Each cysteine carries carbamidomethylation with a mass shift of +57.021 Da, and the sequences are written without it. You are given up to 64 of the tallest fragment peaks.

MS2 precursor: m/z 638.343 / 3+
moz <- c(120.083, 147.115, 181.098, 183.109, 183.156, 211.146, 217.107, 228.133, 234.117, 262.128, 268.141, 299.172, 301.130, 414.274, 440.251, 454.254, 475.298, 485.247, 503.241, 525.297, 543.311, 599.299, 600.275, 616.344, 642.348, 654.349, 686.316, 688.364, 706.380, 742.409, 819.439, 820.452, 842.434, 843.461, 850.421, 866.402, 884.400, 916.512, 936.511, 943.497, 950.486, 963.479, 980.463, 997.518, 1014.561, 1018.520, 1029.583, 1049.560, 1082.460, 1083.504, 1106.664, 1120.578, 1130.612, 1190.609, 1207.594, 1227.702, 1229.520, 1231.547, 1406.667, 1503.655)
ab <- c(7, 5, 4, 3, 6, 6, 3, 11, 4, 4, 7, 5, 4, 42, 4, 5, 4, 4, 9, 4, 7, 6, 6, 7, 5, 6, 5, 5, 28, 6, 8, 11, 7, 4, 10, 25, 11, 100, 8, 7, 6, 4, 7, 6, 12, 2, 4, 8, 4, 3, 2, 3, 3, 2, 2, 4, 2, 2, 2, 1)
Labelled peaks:
147.115 → y1
414.274 → y4
543.311 → y5
706.380 → y6
916.512 → y8
1029.583 → y9
1227.702 → y11
843.461 → y15²⁺
228.133 → b2
299.172 → b3
485.247 → b4
599.299 → b5
686.316 → b6
997.518 → b9
525.297 → y5-H2O
688.364 → y6-H2O
866.402 → b8-H2O
1190.609 → b11-NH3
211.146 → int LP
301.130 → int WN
ID: INAWNSPTLPIYEPGLK, confident
Molecular formula: C90H137N21O25
Cleavages seen: 11 of 16
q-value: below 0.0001
Measured neutral mass: 1912.007 Da

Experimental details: Proteolysis was carried out with trypsin.